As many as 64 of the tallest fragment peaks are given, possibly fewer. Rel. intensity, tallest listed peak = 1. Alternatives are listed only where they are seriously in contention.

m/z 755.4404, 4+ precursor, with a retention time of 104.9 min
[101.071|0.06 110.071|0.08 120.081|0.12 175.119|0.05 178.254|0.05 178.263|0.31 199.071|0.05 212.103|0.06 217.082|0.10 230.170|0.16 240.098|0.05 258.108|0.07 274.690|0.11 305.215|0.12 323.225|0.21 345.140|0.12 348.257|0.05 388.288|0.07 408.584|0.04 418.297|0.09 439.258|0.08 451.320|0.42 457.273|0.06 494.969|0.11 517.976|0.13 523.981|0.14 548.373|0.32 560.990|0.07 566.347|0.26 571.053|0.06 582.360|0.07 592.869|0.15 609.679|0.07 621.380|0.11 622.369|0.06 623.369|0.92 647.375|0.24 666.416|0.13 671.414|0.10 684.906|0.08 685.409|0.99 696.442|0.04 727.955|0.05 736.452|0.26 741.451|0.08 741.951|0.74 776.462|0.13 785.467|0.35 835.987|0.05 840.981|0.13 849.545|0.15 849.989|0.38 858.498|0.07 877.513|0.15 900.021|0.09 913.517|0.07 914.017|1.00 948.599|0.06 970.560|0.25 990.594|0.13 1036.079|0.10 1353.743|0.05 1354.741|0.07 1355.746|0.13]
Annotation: y1 at 451.320, y2 at 566.347, y3 at 623.369, y4 at 736.452, y5 at 849.545, y6 at 948.599, b6^2 at 592.869, b7^2 at 621.380, b8^2 at 685.409, b9^2 at 741.951, b10^2 at 785.467, b11^2 at 849.989, b12^2 at 914.017, b13^2 at 970.560, b14^2 at 1036.079, b10-H2O^2 at 776.462, b11-H2O^2 at 840.981, int SE-H2O at 199.071, int SE at 217.082, int EQ-H2O at 240.098, int EQ at 258.108, int SEQ at 345.140, immonium Q at 101.071, immonium F at 120.081, cleaved tag at 305.215
Sequence: (+304.21)-K(+304.21)FVGGSGQISEQIMVLLGDK(+304.21) (confidence 99%)
PTMs: a TMTpro tag on the N-terminus, a TMTpro tag on K1 and a TMTpro tag on K20
Calculated monoisotopic mass: 3017.7405 Da
Mass error: -2.7 ppm
Intensity explained: 64%
Cleavages seen: 14 of 19
Protein: Amine oxidase [flavin-containing] A (Maoa, Q64133)
Protein's organism: Mus musculus
Stretches of unproven order: K1-S6

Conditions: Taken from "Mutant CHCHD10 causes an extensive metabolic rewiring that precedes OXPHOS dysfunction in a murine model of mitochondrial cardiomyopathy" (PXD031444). Organism: Mus musculus. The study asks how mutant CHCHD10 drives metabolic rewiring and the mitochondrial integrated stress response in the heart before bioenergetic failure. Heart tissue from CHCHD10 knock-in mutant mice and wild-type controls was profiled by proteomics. Recorded for this sample: material: heart. The proteins were cleaved with trypsin. The mass spectrometer used was Orbitrap Fusion Lumos, with HCD as the fragmentation method.